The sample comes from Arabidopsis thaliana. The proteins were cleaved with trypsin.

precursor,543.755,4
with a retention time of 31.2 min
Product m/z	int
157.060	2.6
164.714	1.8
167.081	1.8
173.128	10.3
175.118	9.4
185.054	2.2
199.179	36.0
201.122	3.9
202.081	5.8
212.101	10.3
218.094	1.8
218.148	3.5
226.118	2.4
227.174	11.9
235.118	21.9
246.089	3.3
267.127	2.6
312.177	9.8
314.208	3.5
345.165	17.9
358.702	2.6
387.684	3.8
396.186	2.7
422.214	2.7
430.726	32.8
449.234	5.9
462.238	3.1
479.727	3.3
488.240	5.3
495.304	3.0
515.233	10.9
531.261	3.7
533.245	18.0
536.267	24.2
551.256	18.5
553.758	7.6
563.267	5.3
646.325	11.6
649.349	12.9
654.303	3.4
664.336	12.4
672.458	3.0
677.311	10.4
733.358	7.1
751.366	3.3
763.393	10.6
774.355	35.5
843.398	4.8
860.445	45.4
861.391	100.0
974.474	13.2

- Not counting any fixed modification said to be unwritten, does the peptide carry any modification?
  The answer is no.

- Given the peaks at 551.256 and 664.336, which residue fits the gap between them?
  It works out to 113.080, which fits leucine or isoleucine (L/I) (residue mass 113.084).

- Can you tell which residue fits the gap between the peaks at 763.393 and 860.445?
  Gap of 97.052 observed, consistent with residue mass 97.053 for proline (P).

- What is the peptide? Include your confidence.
  HPQSTLSNSNMDPNLSHHR
Assignment confidence: 0.99

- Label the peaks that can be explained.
    173.128 int. LS-CO
  175.118 y1
  201.122 int. LS
  202.081 int. SN
  212.101 int. PN
  218.094 int. NM-CO
  226.118 int. PQ
  235.118 b2
  246.089 int. NM
  267.127 b5-H2O 2+
  312.177 y2
  345.165 b3-H2O
  422.214 y7-NH3 2+
  430.726 y7 2+
  449.234 y3
  479.727 y8-NH3 2+
  488.240 y8 2+
  533.245 b5-H2O
  536.267 y4
  551.256 b5
  553.758 y9 2+
  646.325 b6-H2O
  649.349 y5
  654.303 y11 2+
  664.336 b6
  733.358 b7-H2O
  751.366 b7
  763.393 y6
  860.445 y7
Likely interfering peptide: IISPNTEDAK (2+), giving y2 218.148, b2 227.174, b3 314.208, y5 563.267, y6 677.311, y7 774.355, y8 861.391, y9 974.474